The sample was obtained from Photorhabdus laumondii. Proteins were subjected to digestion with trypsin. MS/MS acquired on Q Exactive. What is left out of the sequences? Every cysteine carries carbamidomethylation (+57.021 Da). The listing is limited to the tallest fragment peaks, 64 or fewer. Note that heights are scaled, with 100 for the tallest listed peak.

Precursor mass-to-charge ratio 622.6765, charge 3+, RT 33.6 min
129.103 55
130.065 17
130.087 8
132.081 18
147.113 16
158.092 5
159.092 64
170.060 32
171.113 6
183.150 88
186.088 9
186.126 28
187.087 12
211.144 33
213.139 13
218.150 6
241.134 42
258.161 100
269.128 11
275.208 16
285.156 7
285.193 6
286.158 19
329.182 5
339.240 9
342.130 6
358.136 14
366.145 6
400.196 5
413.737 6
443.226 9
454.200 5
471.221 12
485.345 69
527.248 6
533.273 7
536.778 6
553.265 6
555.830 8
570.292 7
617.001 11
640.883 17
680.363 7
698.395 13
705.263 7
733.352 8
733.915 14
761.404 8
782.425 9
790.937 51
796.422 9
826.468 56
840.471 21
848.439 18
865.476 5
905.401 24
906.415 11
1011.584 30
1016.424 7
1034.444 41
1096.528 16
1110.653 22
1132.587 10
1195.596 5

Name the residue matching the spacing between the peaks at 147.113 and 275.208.
That is a gap of 128.095, so it matches lysine (K) (residue mass 128.095).

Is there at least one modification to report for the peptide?
Yes, the peptide has deamidation on N5.

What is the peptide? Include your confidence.
WVNAN[Deamidated]GIVGKPEDPLKK [confident]

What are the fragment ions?
y1	147.113
y2	275.208
y4	485.345
y7	826.468
y7 2+	413.737
y9	1011.584
y10	1110.653
y10 2+	555.830
y12 2+	640.883
y13 2+	698.395
y14 2+	733.915
y15 2+	790.937
y16 2+	840.471
b2	286.158
b3	400.196
y1-H2O	129.103
y1-NH3	130.087
y15-NH3 2+	782.425
a2	258.161
precursor-NH3 3+	617.001
NA-CO internal	158.092
GI internal	171.113
PL-CO internal	183.150
NA internal	186.088
GK internal	186.126
PL internal	211.144
VNA internal	285.156
VGK internal	285.193
PLK internal	339.240
PED internal	342.130
NAN[Deamidated]G internal	358.136
PEDPLK internal	680.363
imm W	159.092

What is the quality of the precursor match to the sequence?
The expected m/z is 622.6755, making the error +1.6 ppm.

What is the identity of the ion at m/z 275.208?
Peak at m/z 275.208, assigned y2: the last 2 residues (KK), charge 1+.